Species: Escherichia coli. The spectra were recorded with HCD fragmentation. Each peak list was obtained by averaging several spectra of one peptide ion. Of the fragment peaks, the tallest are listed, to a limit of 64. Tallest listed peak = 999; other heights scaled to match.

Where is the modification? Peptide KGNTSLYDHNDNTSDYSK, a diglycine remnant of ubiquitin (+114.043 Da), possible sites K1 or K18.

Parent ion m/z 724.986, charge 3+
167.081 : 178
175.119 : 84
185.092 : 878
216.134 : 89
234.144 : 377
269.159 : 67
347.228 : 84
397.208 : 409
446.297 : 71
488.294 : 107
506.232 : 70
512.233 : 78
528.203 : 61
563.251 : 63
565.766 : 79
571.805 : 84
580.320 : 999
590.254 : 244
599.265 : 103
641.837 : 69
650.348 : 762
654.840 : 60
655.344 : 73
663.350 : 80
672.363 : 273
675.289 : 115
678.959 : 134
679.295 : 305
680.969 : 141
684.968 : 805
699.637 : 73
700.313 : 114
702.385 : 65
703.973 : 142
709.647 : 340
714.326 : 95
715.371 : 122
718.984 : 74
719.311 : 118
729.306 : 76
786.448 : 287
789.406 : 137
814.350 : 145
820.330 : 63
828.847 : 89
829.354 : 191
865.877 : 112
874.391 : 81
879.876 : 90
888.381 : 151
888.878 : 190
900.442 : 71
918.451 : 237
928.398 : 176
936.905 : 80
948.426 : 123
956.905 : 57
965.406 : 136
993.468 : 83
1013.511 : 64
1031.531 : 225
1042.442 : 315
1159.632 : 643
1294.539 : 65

The peptide is K[GG]GNTSLYDHNDNTSDYSK, with the modification on K1. Putting the modification on K1 matches y2 at 234.144, y3 at 397.208 and b15 2+ at 888.878; putting it on K18 does not.

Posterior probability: 99%
Labelled peaks:
234.144  y2 +SK
397.208  y3 +Y
512.233  y4 +D
599.265  y5 +S
700.313  y6 +T
814.350  y7 +N
715.371  b6
993.468  b8 +YD
565.766  b9 2+ +H
888.878  b15 2+
216.134  y2-H2O
928.398  y16-H2O 2+
956.905  y17-H2O 2+
879.876  b15-H2O 2+
718.984  precursor-H2O 3+
719.311  precursor-NH3 3+